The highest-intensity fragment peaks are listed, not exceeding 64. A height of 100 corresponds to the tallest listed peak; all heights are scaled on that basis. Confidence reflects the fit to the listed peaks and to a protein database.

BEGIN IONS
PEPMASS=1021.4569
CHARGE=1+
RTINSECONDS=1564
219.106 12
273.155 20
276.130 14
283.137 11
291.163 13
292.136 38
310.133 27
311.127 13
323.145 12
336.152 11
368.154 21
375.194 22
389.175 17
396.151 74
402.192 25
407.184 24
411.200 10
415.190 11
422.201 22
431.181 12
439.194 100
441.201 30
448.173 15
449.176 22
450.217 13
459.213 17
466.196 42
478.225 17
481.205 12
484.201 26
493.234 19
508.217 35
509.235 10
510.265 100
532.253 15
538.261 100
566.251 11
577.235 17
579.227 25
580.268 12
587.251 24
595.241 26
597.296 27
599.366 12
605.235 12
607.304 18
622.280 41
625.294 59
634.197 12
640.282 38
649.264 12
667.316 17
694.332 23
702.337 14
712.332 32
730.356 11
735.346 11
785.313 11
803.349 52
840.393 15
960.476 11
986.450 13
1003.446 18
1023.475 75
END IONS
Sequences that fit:
1. AFYGVSSQY	99%
Mods: none | Theoretical neutral mass: 1020.4553 Da | Explained intensity: 51% | From protein: Transcriptional enhancer factor TEF-5 (TEAD3, Q99594) | Position in protein: 313-321 | Measured neutral mass: 1020.450 Da | Residues the ladder does not order: A1-F2
Interpreted peaks: {"219.11": "b2", "310.13": "y2", "368.15": "internal-FYG", "402.19": "internal-VSSQ", "407.18": "internal-YGVS", "411.20": "a4", "439.19": "b4", "466.20": "y4-H2O", "484.20": "y4", "510.27": "a5", "538.26": "b5", "566.25": "y5-NH3", "597.30": "a6", "607.30": "b6-H2O", "622.28": "y6-H2O", "625.29": "b6", "640.28": "y6", "694.33": "b7-H2O", "712.33": "b7", "785.31": "y7-H2O", "803.35": "y7", "840.39": "b8", "1003.45": "p-H2O"}

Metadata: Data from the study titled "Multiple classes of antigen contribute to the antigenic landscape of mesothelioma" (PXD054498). The sample originates from Homo sapiens. No protease was used to prepare these peptides. Recorded on Bruker Daltonics timsTOF series.